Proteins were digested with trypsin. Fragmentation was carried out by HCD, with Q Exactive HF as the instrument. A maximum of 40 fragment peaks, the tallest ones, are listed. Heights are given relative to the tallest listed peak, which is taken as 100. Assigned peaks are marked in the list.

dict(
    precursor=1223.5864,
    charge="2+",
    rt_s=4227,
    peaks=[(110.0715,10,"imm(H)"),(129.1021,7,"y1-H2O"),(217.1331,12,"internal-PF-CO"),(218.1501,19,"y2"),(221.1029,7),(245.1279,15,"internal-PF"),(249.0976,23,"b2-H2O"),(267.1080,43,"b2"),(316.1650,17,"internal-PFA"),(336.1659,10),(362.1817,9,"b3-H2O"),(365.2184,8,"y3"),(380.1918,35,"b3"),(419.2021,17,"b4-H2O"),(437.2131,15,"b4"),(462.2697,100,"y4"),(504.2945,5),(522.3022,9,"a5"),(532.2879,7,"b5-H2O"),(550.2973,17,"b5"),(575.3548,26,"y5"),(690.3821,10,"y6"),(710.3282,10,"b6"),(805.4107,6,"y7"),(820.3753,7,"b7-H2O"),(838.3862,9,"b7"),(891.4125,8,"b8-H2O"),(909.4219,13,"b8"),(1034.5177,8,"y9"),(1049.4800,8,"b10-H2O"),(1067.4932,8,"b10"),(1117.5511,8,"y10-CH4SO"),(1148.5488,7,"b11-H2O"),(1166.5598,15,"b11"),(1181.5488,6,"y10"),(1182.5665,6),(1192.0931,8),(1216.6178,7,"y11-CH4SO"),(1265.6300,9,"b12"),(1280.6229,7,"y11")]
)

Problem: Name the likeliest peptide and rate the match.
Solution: EHLGLC(+57.02)QASAVVM(+15.99)TQDDLPFAK
Certainty: 99%

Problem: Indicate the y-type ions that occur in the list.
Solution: y2, y3, y4, y5, y6, y7, y9, y10 and y11.

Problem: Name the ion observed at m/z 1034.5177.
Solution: You are looking at y9 at m/z 1034.5177, which corresponds to the last 9 residues (TQDDLPFAK), charge 1+.

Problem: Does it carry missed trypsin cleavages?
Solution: None were missed.

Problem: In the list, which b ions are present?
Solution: b2, b3, b4, b5, b6, b7, b8, b10, b11 and b12.